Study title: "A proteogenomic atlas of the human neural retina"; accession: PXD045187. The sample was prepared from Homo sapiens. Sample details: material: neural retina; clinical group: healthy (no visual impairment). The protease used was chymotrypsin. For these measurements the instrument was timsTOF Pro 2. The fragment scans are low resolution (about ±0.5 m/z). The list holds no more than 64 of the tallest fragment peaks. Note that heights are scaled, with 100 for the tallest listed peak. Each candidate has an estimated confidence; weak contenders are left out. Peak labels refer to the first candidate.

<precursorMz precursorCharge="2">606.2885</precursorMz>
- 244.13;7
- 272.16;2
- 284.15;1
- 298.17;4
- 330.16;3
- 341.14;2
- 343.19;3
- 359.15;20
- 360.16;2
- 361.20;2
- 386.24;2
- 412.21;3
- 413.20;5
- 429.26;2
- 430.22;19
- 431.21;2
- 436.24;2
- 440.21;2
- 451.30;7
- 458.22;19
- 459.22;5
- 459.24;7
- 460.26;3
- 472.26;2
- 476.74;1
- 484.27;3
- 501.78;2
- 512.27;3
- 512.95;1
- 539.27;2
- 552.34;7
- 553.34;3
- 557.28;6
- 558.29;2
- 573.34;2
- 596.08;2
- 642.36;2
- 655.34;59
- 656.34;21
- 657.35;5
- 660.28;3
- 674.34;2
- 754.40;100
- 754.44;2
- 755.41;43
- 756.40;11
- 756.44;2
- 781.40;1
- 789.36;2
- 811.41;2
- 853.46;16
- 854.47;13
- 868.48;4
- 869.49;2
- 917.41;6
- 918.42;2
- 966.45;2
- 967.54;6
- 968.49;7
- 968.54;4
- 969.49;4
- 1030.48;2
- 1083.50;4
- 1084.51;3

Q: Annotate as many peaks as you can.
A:
451.30 y3
552.34 y4
655.34 y5
754.40 y6
853.46 y7
968.49 y8
1083.50 y9
244.13 b3
359.15 b4
458.22 b5
557.28 b6
660.28 b7
917.41 b9
1030.48 b10
440.21 b5-H2O
430.22 a5
360.16 b4 M+1
459.22 b5 M+1
553.34 y4 M+1
558.29 b6 M+1
656.34 y5 M+1
918.42 b9 M+1
1084.51 y9 M+1

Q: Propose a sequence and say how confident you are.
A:
1) GADDVVCTRIY (99%)

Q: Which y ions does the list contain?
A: y3, y4, y5, y6, y7, y8 and y9.

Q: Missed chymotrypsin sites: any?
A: None present.

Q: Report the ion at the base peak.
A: The identity of the m/z 754.40 peak is y6: the last 6 residues (VCTRIY), charge 1+.

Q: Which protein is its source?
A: Cellular retinoic acid-binding protein 1 (CRABP1, P29762), residues 124 to 134.